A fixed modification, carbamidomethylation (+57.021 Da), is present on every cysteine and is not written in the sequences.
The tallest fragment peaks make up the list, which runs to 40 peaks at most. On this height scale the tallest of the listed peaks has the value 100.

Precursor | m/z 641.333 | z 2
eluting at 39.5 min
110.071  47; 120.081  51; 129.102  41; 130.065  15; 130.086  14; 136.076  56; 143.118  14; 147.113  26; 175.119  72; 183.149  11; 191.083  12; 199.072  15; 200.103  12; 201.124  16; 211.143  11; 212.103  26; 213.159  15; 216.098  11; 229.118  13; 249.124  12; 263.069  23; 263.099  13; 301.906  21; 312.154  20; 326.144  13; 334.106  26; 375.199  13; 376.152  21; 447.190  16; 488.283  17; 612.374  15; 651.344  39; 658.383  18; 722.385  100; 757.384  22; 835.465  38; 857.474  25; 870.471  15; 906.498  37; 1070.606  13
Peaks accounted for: 175.12 y1, 375.20 y3, 488.28 y4, 651.34 y5, 722.39 y6, 835.47 y7, 906.50 y8, 229.12 b2, 376.15 b3, 447.19 b4, 312.15 b3-CH4SO, 201.12 a2, 263.07 DM[Oxidation] internal, 334.11 DM[Oxidation]A internal, 136.08 immonium Y
Proposed sequence: IDM[Oxidation]ALAYIAER
How sure: 90%
Modifications: oxidation on M3; Chemical formula: C56H92N14O18S; Monoisotopic mass: 1280.6435 Da; Intensity explained: 51%; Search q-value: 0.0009; Order not fixed by the main ion series: I1-D2, A9-E10

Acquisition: Proteolysis was carried out with trypsin. How were the spectra acquired? On Q Exactive, using HCD.